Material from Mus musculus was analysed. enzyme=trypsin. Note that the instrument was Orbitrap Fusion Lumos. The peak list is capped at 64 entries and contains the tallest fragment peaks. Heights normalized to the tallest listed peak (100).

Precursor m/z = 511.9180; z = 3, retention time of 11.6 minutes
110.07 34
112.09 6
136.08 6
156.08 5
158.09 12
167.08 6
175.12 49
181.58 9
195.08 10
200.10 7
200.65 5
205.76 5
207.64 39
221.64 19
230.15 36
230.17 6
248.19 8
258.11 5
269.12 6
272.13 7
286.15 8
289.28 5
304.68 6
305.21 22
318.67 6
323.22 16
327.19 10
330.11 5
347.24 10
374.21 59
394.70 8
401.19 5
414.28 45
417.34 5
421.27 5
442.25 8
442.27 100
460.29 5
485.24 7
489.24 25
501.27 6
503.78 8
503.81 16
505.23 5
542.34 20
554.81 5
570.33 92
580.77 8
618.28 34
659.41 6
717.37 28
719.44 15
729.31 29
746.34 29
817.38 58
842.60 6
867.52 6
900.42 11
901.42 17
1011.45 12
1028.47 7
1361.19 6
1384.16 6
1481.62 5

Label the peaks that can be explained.
110.07 imm H; 112.09 imm R-NH3; 158.09 y1-NH3; 175.12 y1; 200.10 AQ internal; 221.64 b1^2; 258.11 QE internal; 286.15 y2-NH3; 305.21 intact tag; 374.21 y3; 394.70 b4^2; 414.28 a1; 442.27 b1; 489.24 y4; 542.34 a2; 570.33 b2; 580.77 b7^2; 618.28 y5; 717.37 b3; 729.31 y6-NH3; 746.34 y6; 817.38 y7; 900.42 y8-CH4SO; 1028.47 b6-NH3

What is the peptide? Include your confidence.
(+304.21)-HQM(+15.99)AQEDAQR
P(correct): 99%

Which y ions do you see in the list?
y1, y3, y4, y5, y6 and y7.

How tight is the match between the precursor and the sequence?
The deviation from the calculated m/z of 511.9182 is -0.3 ppm.